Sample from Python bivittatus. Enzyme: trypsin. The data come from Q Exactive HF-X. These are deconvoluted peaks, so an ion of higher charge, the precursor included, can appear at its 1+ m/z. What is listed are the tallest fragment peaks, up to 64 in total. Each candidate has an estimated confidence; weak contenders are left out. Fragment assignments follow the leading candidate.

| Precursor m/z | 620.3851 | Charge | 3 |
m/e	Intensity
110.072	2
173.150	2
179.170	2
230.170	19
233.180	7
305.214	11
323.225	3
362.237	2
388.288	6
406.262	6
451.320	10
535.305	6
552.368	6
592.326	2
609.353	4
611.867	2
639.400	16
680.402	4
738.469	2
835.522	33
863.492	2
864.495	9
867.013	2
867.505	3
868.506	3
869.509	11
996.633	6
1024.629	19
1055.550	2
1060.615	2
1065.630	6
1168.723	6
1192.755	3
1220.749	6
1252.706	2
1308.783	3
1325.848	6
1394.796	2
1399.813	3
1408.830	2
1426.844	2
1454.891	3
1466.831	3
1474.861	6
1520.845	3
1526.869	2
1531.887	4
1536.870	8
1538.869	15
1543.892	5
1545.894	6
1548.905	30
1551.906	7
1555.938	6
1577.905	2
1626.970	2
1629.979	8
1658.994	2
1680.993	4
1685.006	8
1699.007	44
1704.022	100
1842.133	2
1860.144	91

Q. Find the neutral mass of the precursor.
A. Applying (m/z − 1.00728) × 3 yields 1858.133 Da.

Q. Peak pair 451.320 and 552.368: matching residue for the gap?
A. The separation is 101.048, consistent with threonine (T) at residue mass 101.048.

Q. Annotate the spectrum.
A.
m/z 451.320: y1
m/z 552.368: y2
m/z 639.400: y3
m/z 738.469: y4
m/z 835.522: y5
m/z 406.262: b1
m/z 535.305: b2
m/z 592.326: b3
m/z 1024.629: b4
m/z 1220.749: b6
m/z 1408.830: b8
m/z 996.633: a4
m/z 1192.755: a6
m/z 305.214: cleaved tag

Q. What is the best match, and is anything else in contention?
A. [+304.2071]-TEGK[+304.2071]PVSTK[+304.2071]
Confidence in the match: very high